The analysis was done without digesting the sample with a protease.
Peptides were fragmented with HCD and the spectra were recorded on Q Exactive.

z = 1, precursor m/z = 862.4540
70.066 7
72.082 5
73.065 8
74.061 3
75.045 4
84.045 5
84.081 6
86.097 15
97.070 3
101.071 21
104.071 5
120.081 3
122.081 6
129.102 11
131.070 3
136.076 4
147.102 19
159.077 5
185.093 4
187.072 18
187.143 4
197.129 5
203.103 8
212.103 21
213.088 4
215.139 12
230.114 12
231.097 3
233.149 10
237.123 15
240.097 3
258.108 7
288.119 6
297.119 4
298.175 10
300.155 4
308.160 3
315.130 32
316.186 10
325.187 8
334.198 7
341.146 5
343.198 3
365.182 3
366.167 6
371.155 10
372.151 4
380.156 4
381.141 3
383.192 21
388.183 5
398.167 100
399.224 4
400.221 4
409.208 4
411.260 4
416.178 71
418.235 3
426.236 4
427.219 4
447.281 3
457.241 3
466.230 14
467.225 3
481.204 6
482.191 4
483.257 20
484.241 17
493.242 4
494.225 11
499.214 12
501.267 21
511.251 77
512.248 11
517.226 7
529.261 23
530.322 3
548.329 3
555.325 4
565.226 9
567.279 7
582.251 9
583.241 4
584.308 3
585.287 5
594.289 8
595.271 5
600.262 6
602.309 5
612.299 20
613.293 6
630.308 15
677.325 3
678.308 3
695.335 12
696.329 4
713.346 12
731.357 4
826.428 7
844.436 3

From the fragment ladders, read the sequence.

The neutral mass of the precursor (m/z 862.4540, 1+) is 861.447 Da.

y-ion series, C-terminus onward, starting at 19.018 (water plus a proton):
y2 233.149: +214.131 = maybe L/I + T; order not shown
y3 334.198: +101.049 = T
y4 447.281: +113.083 = L/I
y5 548.329: +101.048 = T
Last y ion to MH+: 314.12 = maybe Q + W; order not shown

b series, reading in from the N-terminus, initial value a proton (1.007):
b(n) 187.072: +186.065 = maybe W, or A + D, or E + G; order not shown
b(n) 315.130: +128.058 = Q
b(n) 416.178: +101.048 = T
b(n) 529.261: +113.083 = L/I
b(n) 630.308: +101.047 = T
b(n) 731.357: +101.049 = T
Spacing between the final b ion and MH+ minus water: 113.09 = L/I

These singly charged ions give only part of the sequence: <gap 186.065>QTLTTL. Read L as L or I.

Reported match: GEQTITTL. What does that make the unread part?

GE accounts for the 186.065 gap (calc. 186.064).
The whole peptide comes to 861.444 Da, against 861.447 measured.

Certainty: 99%
Annotated peaks:
y2+ 233.149
y3+ 334.198
y4+ 447.281
y5+ 548.329
b2+ 187.072
b3+ 315.130
b4+ 416.178
b5+ 529.261
b6+ 630.308
b7+ 731.357
y2-H2O+ 215.139
y3-H2O+ 316.186
y5-H2O+ 530.322
b4-H2O+ 398.167
b5-H2O+ 511.251
b6-H2O+ 612.299
b7-H2O+ 713.346
a2+ 159.077
a4+ 388.183
a5+ 501.267
parent-H2O+ 844.436
internal-TT-H2O 185.093
internal-TT 203.103
internal-QT-H2O 212.103
internal-QT 230.114
internal-EQ-H2O 240.097
internal-EQ 258.108
internal-QTI-H2O 325.187
internal-QTI 343.198
immonium T 74.061
immonium E-H2O 84.045
immonium L/I 86.097
immonium Q 101.071